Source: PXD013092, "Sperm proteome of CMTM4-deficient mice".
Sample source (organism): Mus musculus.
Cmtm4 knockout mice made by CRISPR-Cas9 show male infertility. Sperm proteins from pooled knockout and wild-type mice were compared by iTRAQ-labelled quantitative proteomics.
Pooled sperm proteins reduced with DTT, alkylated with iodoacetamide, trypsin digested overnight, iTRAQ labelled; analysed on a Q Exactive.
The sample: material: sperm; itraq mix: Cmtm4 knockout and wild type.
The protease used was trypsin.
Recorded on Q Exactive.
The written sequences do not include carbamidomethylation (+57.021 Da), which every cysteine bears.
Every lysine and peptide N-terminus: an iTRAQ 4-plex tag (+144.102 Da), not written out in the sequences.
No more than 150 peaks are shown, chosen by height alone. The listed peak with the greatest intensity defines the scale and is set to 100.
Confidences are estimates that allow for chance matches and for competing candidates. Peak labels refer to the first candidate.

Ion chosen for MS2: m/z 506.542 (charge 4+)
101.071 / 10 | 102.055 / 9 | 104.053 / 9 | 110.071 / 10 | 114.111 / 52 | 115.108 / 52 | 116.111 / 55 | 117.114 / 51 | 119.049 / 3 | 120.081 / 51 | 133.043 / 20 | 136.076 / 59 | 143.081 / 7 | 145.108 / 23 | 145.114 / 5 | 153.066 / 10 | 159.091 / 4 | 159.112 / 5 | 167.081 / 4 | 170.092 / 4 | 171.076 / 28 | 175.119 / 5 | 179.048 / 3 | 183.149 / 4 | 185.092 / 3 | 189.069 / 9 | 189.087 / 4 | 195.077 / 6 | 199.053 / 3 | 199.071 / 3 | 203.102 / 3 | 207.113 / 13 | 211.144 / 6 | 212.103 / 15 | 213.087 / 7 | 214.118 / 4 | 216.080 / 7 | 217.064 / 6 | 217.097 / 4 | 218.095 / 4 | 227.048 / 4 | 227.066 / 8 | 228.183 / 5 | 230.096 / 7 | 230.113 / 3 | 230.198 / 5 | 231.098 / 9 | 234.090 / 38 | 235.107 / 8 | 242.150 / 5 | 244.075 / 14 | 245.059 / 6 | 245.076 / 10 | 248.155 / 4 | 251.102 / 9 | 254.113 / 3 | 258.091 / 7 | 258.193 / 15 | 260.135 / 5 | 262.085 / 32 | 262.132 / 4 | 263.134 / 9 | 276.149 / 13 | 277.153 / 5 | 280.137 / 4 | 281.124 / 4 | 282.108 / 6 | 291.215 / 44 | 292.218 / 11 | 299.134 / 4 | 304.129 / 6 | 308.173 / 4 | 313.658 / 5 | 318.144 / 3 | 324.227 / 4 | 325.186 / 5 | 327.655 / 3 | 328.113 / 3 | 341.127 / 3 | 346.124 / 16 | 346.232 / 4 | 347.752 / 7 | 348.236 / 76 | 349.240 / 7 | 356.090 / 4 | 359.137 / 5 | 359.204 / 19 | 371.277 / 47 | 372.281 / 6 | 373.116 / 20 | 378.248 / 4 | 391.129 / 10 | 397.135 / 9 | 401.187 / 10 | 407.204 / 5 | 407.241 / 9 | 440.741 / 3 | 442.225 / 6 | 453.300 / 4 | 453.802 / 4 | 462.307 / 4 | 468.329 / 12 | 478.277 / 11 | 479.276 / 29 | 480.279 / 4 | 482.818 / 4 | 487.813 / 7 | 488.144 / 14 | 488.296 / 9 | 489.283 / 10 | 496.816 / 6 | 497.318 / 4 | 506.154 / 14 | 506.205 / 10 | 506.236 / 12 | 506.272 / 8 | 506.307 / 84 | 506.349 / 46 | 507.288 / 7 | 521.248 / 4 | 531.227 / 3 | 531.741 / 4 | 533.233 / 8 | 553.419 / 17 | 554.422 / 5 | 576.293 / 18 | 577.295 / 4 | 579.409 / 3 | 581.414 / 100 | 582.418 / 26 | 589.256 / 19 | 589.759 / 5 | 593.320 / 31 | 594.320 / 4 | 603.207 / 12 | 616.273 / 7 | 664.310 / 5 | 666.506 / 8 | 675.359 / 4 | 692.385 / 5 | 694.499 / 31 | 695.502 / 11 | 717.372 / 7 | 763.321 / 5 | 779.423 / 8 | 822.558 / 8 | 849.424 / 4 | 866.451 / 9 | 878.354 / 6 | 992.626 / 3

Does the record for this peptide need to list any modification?
No, none to report.

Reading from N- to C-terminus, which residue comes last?
K, that is, lysine.

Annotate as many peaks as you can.
mz,ion
101.071,Q immonium
104.053,M immonium
114.111,reporter
115.108,reporter
116.111,reporter
117.114,reporter
120.081,F immonium
145.108,tag ion
230.198,a1
258.193,b1
291.215,y1
292.218,y1 isotope
324.227,internal LPL
348.236,y2
349.240,y2 isotope
371.277,b2
372.281,b2 isotope
468.329,b3
479.276,y3
480.279,y3 isotope
553.419,a4
554.422,a4 isotope
576.293,y4-NH3
577.295,y4-NH3 isotope
581.414,b4
582.418,b4 isotope
593.320,y4
594.320,y4 isotope
666.506,a5
675.359,y5-NH3
692.385,y5
694.499,b5
695.502,b5 isotope
779.423,y6
822.558,b6
849.424,y7-NH3
866.451,y7
992.626,b8-H2O

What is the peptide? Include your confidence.
LLPLLQTSFSSVNMGK, secure, 99%

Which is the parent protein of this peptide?
Mitochondria-eating protein (Spata18, Q0P557), residues 78 to 93.

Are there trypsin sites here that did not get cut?
Zero.